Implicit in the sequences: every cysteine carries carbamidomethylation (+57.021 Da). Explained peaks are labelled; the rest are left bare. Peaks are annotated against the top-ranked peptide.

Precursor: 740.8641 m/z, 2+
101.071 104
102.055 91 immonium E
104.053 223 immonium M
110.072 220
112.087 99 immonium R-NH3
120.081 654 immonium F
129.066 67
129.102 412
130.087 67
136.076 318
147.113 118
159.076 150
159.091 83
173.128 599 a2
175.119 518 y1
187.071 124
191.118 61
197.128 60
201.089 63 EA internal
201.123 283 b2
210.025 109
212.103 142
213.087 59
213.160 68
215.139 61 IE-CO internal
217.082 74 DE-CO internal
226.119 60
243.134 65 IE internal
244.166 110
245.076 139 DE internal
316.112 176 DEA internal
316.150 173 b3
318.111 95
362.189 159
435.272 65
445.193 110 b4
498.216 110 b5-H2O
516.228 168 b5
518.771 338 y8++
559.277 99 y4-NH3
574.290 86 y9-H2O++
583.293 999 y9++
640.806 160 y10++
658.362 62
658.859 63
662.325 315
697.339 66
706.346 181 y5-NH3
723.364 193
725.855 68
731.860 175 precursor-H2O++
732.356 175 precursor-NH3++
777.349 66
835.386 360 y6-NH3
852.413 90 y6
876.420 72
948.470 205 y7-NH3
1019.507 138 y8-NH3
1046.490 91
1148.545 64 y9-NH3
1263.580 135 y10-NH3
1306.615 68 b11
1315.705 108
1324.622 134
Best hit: SLDEAIEFMNRR
Certainty: 0.99
Alternative assignments: none found
PTMs: none | Formula: C62H101N19O21S | Monoisotopic mass: 1479.7140 Da | Mass error: -0.2 ppm | Matched intensity: 64% | Backbone bonds with an ion: 6 of 11 | Source protein: Aldehyde dehydrogenase family 3 member B1 (Aldh3b1, Q80VQ0) | Stretches of unproven order: S1-L2, E7-R11

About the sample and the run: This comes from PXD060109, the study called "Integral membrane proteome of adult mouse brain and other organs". The sample was prepared from Mus musculus. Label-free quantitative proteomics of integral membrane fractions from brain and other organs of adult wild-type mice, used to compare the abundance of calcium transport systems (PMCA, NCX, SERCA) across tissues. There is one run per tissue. enzyme=trypsin.